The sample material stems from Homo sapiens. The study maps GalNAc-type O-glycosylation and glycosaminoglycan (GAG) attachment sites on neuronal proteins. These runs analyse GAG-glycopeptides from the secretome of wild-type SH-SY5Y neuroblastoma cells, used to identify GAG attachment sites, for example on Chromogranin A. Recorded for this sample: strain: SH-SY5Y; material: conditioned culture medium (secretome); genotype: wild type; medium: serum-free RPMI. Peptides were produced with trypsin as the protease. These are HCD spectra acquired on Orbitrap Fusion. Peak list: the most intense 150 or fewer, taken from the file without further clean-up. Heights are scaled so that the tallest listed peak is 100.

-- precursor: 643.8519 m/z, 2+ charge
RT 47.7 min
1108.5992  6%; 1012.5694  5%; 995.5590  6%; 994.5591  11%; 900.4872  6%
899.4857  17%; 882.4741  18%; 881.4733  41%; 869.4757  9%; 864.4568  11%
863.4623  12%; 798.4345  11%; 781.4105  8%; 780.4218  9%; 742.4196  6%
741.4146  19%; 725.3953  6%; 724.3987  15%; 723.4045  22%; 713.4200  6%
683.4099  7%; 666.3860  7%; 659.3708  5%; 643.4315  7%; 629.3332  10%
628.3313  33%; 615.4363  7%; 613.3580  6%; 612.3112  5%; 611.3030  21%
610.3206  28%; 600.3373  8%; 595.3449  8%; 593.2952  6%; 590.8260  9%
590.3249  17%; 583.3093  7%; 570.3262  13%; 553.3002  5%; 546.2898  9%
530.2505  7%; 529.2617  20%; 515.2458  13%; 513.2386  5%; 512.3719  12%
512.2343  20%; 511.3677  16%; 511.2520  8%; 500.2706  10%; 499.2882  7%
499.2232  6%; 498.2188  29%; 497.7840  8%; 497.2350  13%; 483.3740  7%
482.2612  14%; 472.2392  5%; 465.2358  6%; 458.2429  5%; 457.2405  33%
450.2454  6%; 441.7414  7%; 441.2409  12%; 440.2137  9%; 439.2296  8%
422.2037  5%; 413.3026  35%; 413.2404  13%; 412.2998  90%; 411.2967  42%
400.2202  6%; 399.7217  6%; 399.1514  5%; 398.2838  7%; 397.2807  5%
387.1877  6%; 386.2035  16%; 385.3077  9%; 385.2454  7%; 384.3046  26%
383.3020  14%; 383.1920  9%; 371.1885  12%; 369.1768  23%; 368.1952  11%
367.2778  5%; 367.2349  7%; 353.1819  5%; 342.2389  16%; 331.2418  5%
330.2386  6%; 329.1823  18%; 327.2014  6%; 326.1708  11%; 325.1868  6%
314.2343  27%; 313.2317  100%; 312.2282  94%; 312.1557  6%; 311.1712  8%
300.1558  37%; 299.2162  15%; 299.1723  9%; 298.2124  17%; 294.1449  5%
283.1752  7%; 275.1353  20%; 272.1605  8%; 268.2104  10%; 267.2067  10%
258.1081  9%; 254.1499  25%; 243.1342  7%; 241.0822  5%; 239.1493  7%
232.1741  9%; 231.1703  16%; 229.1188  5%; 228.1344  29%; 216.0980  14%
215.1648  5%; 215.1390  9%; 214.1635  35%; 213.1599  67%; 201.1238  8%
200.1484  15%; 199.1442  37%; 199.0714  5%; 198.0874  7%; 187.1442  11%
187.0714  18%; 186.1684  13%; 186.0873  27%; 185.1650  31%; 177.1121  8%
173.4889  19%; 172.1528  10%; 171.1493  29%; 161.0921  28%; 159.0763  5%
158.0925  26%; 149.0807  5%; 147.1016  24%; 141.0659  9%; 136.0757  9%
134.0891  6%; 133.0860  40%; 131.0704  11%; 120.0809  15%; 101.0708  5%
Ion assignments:
161.0921,y2+
275.1353,y3+
546.2898,y6+
659.3708,y7+
216.0980,b2+
329.1823,b3+
386.2035,b4+
515.2458,b5+
628.3313,b6+
741.4146,b7+
798.4345,b8+
899.4857,b9+
1012.5694,b10+
258.1081,y3-NH3+
371.1885,y4-NH3+
472.2392,y5-NH3+
529.2617,y6-NH3+
198.0874,b2-H2O+
199.0714,b2-NH3+
311.1712,b3-H2O+
312.1557,b3-NH3+
368.1952,b4-H2O+
369.1768,b4-NH3+
497.2350,b5-H2O+
498.2188,b5-NH3+
610.3206,b6-H2O+
611.3030,b6-NH3+
723.4045,b7-H2O+
780.4218,b8-H2O+
781.4105,b8-NH3+
881.4733,b9-H2O+
994.5591,b10-H2O+
1108.5992,b11-H2O+
101.0708,a1+
600.3373,a6+
713.4200,a7+
254.1499,int. IGT-H2O
272.1605,int. IGT
299.1723,int. LNA
300.1558,int. LGE
385.2454,int. LIGT
387.1877,int. SLGE
400.2202,int. TLNA
413.2404,int. LGEL
499.2232,b5-NH3+ isotope
612.3112,b6-NH3+ isotope
629.3332,b6+ isotope
742.4196,b7+ isotope
882.4741,b9-H2O+ isotope
900.4872,b9+ isotope
995.5590,b10-H2O+ isotope
Best hit: QSLGELIGTLNAA
How sure: 0.99
Precursor error: +1.1 ppm; Protein match: Triosephosphate isomerase (TPI1, P60174); Measured neutral mass: 1285.689 Da